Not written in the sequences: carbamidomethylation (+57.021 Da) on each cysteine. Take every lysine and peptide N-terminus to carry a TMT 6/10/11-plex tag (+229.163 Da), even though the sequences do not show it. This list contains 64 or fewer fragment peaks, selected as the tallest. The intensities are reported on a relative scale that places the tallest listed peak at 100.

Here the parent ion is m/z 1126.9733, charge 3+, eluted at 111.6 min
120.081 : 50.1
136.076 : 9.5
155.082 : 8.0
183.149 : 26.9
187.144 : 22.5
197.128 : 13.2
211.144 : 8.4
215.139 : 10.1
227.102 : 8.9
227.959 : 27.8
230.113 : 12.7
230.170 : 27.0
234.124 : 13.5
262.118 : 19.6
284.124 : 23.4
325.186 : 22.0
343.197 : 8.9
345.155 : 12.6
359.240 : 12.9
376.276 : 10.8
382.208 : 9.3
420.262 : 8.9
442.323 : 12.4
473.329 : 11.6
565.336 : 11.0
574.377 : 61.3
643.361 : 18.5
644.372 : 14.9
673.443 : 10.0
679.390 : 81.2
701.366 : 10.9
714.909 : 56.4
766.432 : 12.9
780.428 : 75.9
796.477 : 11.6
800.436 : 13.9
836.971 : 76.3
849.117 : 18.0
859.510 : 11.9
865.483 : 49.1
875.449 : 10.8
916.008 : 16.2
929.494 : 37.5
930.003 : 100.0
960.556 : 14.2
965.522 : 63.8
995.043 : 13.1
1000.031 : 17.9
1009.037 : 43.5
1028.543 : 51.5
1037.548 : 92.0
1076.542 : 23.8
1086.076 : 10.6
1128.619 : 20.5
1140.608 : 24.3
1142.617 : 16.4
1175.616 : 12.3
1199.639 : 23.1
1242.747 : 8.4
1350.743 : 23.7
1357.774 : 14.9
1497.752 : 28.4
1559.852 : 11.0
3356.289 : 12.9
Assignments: 376.28 -> y1, 574.38 -> y3, 673.44 -> y4, 859.51 -> y6, 960.56 -> y7, 442.32 -> b2, 796.48 -> b6, 1140.61 -> b10, 1350.74 -> b12, 120.08 -> imm(F), 230.17 -> intact tag
Candidates, best first:
1. VLPAADGGTEPLPEGLFWLLLTGEVPTK [90%]
Modified residues: only the fixed ones; Error: +2.6 ppm; Bonds covered: 9 of 27; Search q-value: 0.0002; Observed mass: 3377.898 Da

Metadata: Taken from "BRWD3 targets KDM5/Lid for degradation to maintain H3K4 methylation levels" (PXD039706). The sample is from Drosophila melanogaster. Conditions of this sample: material: embryos; time: 18-24 h after egg laying; extract: anti-HA immunoprecipitation; mixed conditions: BRWD3-HA IP and Oregon-R control IP, 3 replicates each. The peptides result from digestion with trypsin. How were the spectra acquired? On Orbitrap Fusion, using HCD.